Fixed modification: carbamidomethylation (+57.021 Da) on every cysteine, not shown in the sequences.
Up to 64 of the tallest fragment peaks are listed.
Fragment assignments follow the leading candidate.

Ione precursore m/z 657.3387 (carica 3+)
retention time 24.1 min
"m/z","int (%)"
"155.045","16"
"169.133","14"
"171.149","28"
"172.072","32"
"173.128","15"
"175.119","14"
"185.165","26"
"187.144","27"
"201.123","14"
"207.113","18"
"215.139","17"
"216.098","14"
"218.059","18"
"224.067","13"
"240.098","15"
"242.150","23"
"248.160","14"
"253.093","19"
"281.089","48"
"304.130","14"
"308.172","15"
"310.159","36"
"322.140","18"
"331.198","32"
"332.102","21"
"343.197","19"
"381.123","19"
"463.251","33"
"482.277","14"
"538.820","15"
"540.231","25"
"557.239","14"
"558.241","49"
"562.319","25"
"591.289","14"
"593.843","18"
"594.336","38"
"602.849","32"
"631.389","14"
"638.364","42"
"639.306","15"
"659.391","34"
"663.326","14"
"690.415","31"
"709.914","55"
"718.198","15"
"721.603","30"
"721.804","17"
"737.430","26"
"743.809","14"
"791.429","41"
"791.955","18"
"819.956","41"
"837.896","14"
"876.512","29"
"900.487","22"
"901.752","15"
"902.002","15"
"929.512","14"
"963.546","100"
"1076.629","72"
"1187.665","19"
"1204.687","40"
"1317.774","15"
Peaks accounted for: 248.160 y(2) +TK | 463.251 y(4) +TN | 562.319 y(5) +V | 690.415 y(6) +K | 876.512 y(8) +SV | 963.546 y(9) +S | 482.277 y(9)(2+) | 1076.629 y(10) +L | 538.820 y(10)(2+) | 1204.687 y(11) +Q | 602.849 y(11)(2+) | 1317.774 y(12) +L | 659.391 y(12)(2+) | 709.914 y(13)(2+) +T | 819.956 y(15)(2+) +GY | 172.072 b(2) +GN | 332.102 b(3) +C | 1187.665 y(11)-NH3 | 593.843 y(11)-H2O(2+) | 594.336 y(11)-NH3(2+) | 155.045 b(2)-NH3 | 173.128 internal LS-CO | 187.144 internal TL-CO | 201.123 internal LS | 215.139 internal TL | 216.098 internal TN | 218.059 internal CG | 242.150 internal LQ | 304.130 internal GYT-H2O | 322.140 internal GYT | 343.197 internal TLQ | 381.123 internal CGY
Putative IDs:
1. GNCGYTLQLSSVKVTNTK, confident
Elemental formula: C83H140N24O29S
Calculated monoisotopic mass: 1968.9939 Da
Precursor mass error: +0.2 ppm
Explained intensity: 56%
Bonds covered: 12 of 17
Residues whose order the peaks leave open: G1-N2, G4-Y5, S11-V12, T15-N16, T17-K18

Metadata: The origin of the sample is Drosophila melanogaster. The sample: material: ovary; genotype: transgenic Zucchini-TurboID; treatment: bait: Zucchini-TurboID; extract: streptavidin-enriched biotinylated peptides. The digest was prepared with trypsin. Precursors were fragmented using HCD; instrument: Orbitrap Eclipse.